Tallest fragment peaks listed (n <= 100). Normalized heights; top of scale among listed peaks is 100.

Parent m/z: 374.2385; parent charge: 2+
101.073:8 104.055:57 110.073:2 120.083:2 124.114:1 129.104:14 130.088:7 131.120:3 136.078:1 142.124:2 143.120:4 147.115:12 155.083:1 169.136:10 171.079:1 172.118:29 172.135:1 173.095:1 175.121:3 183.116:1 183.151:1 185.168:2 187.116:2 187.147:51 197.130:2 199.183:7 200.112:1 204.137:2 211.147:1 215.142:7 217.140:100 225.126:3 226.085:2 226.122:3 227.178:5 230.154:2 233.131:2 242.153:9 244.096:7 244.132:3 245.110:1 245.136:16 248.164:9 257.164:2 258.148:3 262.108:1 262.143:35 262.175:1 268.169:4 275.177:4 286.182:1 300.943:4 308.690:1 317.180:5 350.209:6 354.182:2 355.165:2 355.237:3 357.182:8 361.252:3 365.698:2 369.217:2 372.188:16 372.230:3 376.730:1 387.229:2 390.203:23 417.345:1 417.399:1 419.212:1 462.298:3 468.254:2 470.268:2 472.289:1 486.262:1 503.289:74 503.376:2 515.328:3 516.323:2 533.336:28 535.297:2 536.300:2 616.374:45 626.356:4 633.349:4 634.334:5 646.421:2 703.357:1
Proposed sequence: TIATLTK, probability 99%
Mods: none
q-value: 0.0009
Neutral mass: 746.462 Da
Order not fixed by the main ion series: none
Assignments: 187.147 a2, 533.336 y5, 129.104 y1-H2O, 147.115 y1, 248.164 y2, 130.088 y1-NH3, 215.142 b2, 268.169 b3-H2O, 515.328 y5-H2O, 361.252 y3, 462.298 y4, 387.229 b4, 197.130 b2-H2O, 369.217 b4-H2O, 646.421 y6, 230.154 y2-H2O, 286.182 b3

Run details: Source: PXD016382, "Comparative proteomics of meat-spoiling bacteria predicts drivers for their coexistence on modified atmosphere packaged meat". Sample conditions: material: bacterial cells; medium: meat simulation medium; time: exponential growth phase. The enzyme used for digestion was trypsin. The mass spectrometer used was Q Exactive HF-X, with HCD as the fragmentation method.